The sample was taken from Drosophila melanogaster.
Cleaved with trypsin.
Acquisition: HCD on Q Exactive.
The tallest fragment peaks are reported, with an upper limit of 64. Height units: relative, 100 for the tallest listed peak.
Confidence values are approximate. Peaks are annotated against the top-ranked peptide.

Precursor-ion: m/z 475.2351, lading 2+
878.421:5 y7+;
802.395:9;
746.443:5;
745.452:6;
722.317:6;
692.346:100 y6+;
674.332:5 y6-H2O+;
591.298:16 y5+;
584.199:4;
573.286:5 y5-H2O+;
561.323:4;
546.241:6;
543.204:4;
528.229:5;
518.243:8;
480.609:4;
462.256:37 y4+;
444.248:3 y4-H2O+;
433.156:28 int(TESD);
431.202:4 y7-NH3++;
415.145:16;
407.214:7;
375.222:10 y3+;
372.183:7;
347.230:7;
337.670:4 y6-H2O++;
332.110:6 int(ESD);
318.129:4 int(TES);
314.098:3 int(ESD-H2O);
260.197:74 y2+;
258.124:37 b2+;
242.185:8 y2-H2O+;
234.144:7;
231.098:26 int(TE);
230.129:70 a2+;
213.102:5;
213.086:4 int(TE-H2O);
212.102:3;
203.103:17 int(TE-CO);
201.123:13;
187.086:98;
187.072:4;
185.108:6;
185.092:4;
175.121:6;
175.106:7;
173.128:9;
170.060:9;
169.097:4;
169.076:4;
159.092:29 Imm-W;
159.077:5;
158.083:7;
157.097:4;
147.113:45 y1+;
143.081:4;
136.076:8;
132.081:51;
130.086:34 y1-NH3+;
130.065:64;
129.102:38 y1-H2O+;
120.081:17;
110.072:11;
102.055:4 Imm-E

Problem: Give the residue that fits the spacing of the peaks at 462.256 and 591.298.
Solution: The residue matching the gap of 129.042 is glutamate (E), residue mass 129.043.

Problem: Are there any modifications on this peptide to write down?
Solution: Modifications to report: none.

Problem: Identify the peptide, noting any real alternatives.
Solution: AWTESDLK
Conf.: secure

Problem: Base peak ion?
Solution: m/z 692.346: y6+, the last 6 residues (TESDLK), charge 1+.